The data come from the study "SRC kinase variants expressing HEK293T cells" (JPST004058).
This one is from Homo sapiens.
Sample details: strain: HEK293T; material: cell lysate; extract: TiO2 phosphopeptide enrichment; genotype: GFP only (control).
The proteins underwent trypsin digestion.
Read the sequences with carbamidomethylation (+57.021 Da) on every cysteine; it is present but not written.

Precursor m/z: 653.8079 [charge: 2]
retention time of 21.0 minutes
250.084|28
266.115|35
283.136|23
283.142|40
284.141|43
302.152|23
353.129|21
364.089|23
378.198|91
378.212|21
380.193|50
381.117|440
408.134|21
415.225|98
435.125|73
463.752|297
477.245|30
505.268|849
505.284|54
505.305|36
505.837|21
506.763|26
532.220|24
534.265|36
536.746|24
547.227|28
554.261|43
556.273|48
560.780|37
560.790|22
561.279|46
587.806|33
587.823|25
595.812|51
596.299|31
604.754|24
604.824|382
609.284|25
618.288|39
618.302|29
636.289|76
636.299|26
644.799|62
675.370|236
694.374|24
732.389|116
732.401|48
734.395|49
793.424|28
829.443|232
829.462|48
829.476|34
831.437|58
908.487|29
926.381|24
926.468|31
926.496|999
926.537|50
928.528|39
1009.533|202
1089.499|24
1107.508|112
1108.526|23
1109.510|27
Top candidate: AQT(+79.97)PPGPSLSGSK
Reliability: high, 99%
Elemental formula: C52H88N15O22P
Calculated monoisotopic mass: 1305.5966 Da
Precursor error: +3.6 ppm
Explained intensity: 77%
Bond coverage: 7 of 12
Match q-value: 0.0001
From protein: Serine/arginine repetitive matrix protein 2 (SRRM2, Q9UQ35)
Location: 1001-1013
Neutral mass: 1305.601 Da
Annotated peaks:
b3-H3PO4	283.142
b3-NH3	364.089
y4	378.198
b4-H3PO4	380.193
b3	381.117
y9++	415.225
y10++	463.752
b5-H3PO4	477.245
y11-H3PO4++	505.268
b6-H3PO4	534.265
y11++	554.261
precursor-H3PO4++	604.824
y12-H2O++	609.284
y12++	618.288
precursor-H2O++	644.799
y7	675.370
y8	732.389
y9	829.443
b9-H3PO4	831.437
y10-H2O	908.487
y10	926.496
y11-H3PO4	1009.533
y11-H2O	1089.499
y11	1107.508